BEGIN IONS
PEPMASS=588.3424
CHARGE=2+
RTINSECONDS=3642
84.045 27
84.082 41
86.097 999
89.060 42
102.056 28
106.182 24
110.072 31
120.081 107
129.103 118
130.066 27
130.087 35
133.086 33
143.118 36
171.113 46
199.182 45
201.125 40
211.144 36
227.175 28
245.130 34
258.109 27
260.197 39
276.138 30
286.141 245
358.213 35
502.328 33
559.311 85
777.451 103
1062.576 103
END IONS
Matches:
#1 IGDLFQEIIK 0.99
Modified residues: none
Calculated monoisotopic mass: 1174.6598 Da
Mass error: +8.9 ppm
Intensity explained: 83%
Backbone bonds with an ion: 6 of 9
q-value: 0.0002
Taxon: Dictyostelium discoideum
Measured neutral mass: 1174.670 Da
Order not fixed by the main ion series: F5-Q6, E7-I8, I9-K10
Marked peaks:
immonium E-H2O 84.045
immonium K-NH3 84.082
immonium L/I 86.097
immonium E 102.056
immonium F 120.081
y1-H2O 129.103
y1-NH3 130.087
a2 143.118
b2 171.113
int II-CO 199.182
int II 227.175
int QE 258.109
y2 260.197
b3 286.141
y4 502.328
y6 777.451
y9 1062.576

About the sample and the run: Sample organism: Dictyostelium discoideum. enzyme=trypsin. Precursors were fragmented using HCD; instrument: Q Exactive.